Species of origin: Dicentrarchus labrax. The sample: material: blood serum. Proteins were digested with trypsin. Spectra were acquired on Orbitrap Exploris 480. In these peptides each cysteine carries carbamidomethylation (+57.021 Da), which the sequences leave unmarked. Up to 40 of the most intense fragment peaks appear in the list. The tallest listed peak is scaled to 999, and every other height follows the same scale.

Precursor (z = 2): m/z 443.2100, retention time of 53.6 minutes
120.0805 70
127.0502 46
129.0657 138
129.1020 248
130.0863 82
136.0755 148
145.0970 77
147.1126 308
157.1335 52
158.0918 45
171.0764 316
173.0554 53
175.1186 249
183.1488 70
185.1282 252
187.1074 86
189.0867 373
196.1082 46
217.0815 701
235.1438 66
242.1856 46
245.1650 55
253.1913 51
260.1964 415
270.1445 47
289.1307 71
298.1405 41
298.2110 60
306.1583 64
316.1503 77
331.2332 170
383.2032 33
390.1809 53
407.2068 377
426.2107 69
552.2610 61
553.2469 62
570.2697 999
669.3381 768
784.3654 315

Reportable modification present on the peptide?
No, there is none to report.

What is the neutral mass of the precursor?
Result 884.405 Da; calc: (m/z − 1.00728) × 2.

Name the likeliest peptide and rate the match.
TDVYTMR
Confidence in the match: almost certain
Other possibilities: nothing close

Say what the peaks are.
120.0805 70 ?
127.0502 46 ?
129.0657 138 ?
129.1020 248 ?
130.0863 82 ?
136.0755 148 imm. Y
145.0970 77 ?
147.1126 308 ?
157.1335 52 ?
158.0918 45 y1-NH3
171.0764 316 ?
173.0554 53 ?
175.1186 249 y1
183.1488 70 ?
185.1282 252 ?
187.1074 86 ?
189.0867 373 a2
196.1082 46 ?
217.0815 701 b2
235.1438 66 ?
242.1856 46 ?
245.1650 55 ?
253.1913 51 ?
260.1964 415 ?
270.1445 47 ?
289.1307 71 y2-NH3
298.1405 41 b3-H2O
298.2110 60 ?
306.1583 64 y2
316.1503 77 b3
331.2332 170 ?
383.2032 33 ?
390.1809 53 y3-NH3
407.2068 377 y3
426.2107 69 ?
552.2610 61 y4-H2O
553.2469 62 y4-NH3
570.2697 999 y4
669.3381 768 y5
784.3654 315 y6

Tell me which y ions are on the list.
y1, y2, y3, y4, y5 and y6.

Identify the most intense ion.
The peak at m/z 570.2697 is assigned to y4, which represents the last 4 residues (YTMR), charge 1+.

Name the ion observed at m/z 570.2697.
m/z 570.2697 is assigned as y4, that is, the last 4 residues (YTMR), charge 1+.

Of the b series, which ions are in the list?
b2 and b3.